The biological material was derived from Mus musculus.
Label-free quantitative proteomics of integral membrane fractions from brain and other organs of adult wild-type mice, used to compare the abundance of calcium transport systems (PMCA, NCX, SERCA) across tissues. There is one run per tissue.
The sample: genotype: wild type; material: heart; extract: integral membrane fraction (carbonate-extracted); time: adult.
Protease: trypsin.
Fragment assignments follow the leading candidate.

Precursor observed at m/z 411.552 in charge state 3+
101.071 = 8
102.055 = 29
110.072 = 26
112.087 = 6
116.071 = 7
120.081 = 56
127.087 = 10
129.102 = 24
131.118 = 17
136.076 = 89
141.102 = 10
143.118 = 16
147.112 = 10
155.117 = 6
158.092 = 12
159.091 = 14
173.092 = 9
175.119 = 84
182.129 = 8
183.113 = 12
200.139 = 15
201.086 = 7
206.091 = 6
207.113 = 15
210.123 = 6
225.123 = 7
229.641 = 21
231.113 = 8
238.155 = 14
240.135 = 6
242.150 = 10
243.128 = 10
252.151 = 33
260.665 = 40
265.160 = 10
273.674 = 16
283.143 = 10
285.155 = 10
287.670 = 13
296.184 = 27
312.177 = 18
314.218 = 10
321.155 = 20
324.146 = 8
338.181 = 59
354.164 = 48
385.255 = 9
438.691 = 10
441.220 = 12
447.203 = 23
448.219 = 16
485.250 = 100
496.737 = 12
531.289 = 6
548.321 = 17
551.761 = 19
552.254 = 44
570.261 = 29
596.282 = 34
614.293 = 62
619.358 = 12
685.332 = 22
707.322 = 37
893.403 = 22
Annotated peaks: 175.119 [y1 +R], 338.181 [y2 +Y], 485.250 [y3 +F], 243.128 [y3++], 614.293 [y4 +E], 685.332 [y5 +A], 314.218 [b2 +KK[+57.0215]], 385.255 [b3 +A], 548.321 [b4 +Y], 619.358 [b5 +A], 158.092 [y1-NH3], 321.155 [y2-NH3], 596.282 [y4-H2O], 531.289 [b4-NH3], 173.092 [int(AE-CO)], 201.086 [int(AE)], 102.055 [imm. E], 112.087 [imm. R-NH3], 120.081 [imm. F], 136.076 [imm. Y]
Leading candidate: KK[+57.0215]AYAEFYR (confidence 0.70)
Measured neutral mass: 1231.634 Da